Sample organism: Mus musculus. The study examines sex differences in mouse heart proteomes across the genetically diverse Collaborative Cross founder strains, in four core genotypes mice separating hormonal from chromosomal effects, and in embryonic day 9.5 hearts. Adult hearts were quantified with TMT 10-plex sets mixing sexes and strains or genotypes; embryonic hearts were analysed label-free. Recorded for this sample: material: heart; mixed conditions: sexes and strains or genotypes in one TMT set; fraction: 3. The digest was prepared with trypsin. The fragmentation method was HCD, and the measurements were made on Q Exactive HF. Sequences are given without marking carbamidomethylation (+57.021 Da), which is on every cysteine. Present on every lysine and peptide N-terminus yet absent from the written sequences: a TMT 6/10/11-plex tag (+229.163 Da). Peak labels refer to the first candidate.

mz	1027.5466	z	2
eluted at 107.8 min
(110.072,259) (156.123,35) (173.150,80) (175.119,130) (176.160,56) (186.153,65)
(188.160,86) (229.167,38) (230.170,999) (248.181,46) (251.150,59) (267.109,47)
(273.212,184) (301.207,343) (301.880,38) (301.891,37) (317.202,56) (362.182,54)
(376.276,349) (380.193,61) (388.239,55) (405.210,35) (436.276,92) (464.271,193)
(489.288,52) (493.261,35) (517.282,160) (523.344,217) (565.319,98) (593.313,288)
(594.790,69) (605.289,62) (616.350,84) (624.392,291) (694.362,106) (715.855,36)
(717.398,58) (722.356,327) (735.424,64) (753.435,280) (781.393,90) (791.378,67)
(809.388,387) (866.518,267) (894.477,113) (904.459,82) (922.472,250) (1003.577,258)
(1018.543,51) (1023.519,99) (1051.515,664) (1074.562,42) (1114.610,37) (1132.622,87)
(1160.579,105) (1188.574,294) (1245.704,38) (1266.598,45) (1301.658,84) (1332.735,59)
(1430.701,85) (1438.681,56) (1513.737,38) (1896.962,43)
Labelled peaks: imm H (110.072), cleaved tag (230.170), int HL (251.150), int EH (267.109), a1 (273.212), b1 (301.207), int LEH-H2O (362.182), y1 (376.276), int LEH (380.193), a2 (436.276), b2 (464.271), y2 (523.344), a3 (565.319), b3 (593.313), b8(2+) (594.790), y3 (624.392), a4 (694.362), b10(2+) (715.855), b4 (722.356), y4-H2O (735.424), y4 (753.435), a5 (781.393), b5-H2O (791.378), b5 (809.388), y5 (866.518), a6 (894.477), b6-H2O (904.459), b6 (922.472), y6 (1003.577), precursor-H2O(2+) (1018.543), a7 (1023.519), b7 (1051.515), y7-H2O (1114.610), y7 (1132.622), a8 (1160.579), b8 (1188.574), y8 (1245.704), b9 (1301.658), y9 (1332.735), b10 (1430.701), b11-H2O (1513.737)
Top hit: AYEESLEHLETFK [0.99]
Mods: only the fixed ones; Molecular formula: C88[13C]8H146N18[15N]2O29; Bonds covered: 12 of 12; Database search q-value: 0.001; Residues whose order the peaks leave open: none